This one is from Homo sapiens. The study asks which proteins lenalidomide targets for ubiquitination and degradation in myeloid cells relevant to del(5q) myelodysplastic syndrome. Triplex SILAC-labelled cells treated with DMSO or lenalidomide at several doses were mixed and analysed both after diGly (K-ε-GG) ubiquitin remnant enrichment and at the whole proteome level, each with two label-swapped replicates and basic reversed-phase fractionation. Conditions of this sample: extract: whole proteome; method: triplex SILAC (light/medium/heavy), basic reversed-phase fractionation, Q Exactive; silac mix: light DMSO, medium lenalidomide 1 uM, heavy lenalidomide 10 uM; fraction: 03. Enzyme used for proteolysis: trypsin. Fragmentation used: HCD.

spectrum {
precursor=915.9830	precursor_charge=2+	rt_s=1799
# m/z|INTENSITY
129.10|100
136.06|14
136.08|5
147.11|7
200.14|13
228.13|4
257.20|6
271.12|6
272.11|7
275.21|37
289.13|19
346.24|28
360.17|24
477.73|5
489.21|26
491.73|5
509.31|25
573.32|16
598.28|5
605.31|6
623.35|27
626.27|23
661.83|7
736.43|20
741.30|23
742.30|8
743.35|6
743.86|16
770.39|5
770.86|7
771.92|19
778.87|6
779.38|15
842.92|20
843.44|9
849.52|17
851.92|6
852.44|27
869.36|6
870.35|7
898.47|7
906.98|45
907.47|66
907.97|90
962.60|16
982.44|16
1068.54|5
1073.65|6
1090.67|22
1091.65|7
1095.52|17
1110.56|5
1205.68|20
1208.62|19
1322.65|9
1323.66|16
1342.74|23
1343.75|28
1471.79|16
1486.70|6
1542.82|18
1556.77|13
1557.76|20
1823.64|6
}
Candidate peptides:
- C(+57.02)KAEHDQLLLNYAKK (0.99)
PTMs: carbamidomethylation on C1
Elemental formula: C80H131N23O24S
Bond coverage: 13 of 14
Source protein: Lamin-B1 (LMNB1, P20700)
Protein positions: 110-124
Observed mass: 1829.951 Da
Explained peaks:
  129.10 y1-H2O
  907.97 precursor-NH3^2+ isotope
  907.47 precursor-NH3^2+
  906.98 precursor-H2O^2+
  275.21 y2
  346.24 y3
  1343.75 y11 isotope
  623.35 y5
  489.21 b4
  509.31 y4
  360.17 b3
  626.27 b5
  1342.74 y11
  741.30 b6
  1090.67 y9
  1205.68 y10
  736.43 y6
  842.92 b14^2+
  1208.62 b10
  771.92 y13^2+
  289.13 b2
  1542.82 y13
  1095.52 b9
  849.52 y7
  982.44 b8
  962.60 y8
  1471.79 y12
  200.14 int KA
  1556.77 b13
  1322.65 b11
  661.83 b11^2+
  147.11 y1
  272.11 b2-NH3
  743.35 b12^2+
  257.20 y2-H2O
  271.12 b2-H2O
  869.36 b7
  1073.65 y9-NH3
  778.87 b13^2+
  491.73 b8^2+
  136.08 Imm-Y
  598.28 a5
  228.13 int LN